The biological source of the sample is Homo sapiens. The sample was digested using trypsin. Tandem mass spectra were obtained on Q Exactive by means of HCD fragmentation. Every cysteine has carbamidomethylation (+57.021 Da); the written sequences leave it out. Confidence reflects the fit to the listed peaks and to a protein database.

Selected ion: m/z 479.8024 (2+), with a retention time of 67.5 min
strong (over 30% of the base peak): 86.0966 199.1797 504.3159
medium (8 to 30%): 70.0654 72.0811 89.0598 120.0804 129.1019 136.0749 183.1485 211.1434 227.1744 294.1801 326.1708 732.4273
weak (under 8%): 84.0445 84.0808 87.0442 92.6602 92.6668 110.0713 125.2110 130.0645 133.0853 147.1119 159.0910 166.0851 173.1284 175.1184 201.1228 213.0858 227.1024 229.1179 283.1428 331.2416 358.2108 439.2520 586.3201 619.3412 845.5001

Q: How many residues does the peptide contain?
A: A total of 8 residues.

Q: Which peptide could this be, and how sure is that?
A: LILDPIFK
Posterior probability: 99%

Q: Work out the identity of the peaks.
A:
- 147.1119: y1
- 294.1801: y2
- 504.3159: y4
- 619.3412: y5
- 732.4273: y6
- 845.5001: y7
- 227.1744: b2
- 129.1019: y1-H2O
- 199.1797: a2
- 183.1485: internal-PI-CO
- 201.1228: internal-LD-CO
- 211.1434: internal-PI
- 213.0858: internal-DP
- 229.1179: internal-LD
- 326.1708: internal-LDP
- 358.2108: internal-PIF
- 439.2520: internal-ILDP
- 70.0654: Imm-P
- 84.0808: Imm-K-NH3
- 86.0966: Imm-L/I
- 120.0804: Imm-F

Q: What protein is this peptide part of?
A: Elongation factor 2 (EEF2, P13639), residues 292 to 299.

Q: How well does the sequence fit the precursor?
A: +0.4 ppm, based on a calculated m/z of 479.8022.